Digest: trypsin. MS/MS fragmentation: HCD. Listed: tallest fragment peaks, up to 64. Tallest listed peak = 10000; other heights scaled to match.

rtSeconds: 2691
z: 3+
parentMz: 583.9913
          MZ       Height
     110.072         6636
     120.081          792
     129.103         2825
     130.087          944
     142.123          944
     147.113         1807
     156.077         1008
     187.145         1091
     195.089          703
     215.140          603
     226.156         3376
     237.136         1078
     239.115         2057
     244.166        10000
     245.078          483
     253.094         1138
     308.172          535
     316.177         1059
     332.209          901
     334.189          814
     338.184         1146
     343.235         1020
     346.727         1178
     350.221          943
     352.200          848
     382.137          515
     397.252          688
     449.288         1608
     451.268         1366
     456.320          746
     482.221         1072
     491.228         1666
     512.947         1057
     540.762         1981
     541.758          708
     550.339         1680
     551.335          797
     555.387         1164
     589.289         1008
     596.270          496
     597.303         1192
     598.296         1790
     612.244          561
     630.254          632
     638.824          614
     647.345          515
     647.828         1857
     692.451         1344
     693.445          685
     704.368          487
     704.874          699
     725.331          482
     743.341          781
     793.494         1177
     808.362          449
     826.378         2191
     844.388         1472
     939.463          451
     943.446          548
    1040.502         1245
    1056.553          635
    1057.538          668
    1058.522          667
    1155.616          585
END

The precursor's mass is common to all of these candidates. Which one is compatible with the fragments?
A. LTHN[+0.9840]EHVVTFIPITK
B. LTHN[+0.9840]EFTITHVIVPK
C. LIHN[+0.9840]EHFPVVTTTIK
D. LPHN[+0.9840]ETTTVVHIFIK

Option B. The b and y ions that match come to 4 for A, 18 for B, 1 for C and 1 for D.

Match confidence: secure
Assignments: y2 (244.17) | imm H (110.07) | y2-H2O (226.16) | y1-H2O (129.10) | b7-H2O (826.38) | int TH (239.12) | b11++ (647.83) | y1 (147.11) | b10++ (598.30) | int HVIV (449.29) | b7 (844.39) | int ITHV (451.27) | y6 (692.45) | b9-H2O (1040.50) | y6++ (346.73) | y7 (793.49) | y5 (555.39) | int THV (338.18) | int HN[+0.9840] (253.09) | a2 (187.15) | int HV (237.14) | y3 (343.24) | b10-H2O++ (589.29) | y1-NH3 (130.09) | int HVI (350.22) | b3 (352.20) | b3-H2O (334.19) | imm F (120.08) | b6 (743.34) | y4 (456.32) | b12++ 13C (704.87) | y7++ (397.25) | b9 (1058.52) | b11-H2O++ (638.82) | b2 (215.14) | int HN[+0.9840]E (382.14) | b5 (596.27) | b12++ (704.37) | int N[+0.9840]E (245.08) | b6-H2O (725.33) | b8-H2O (939.46)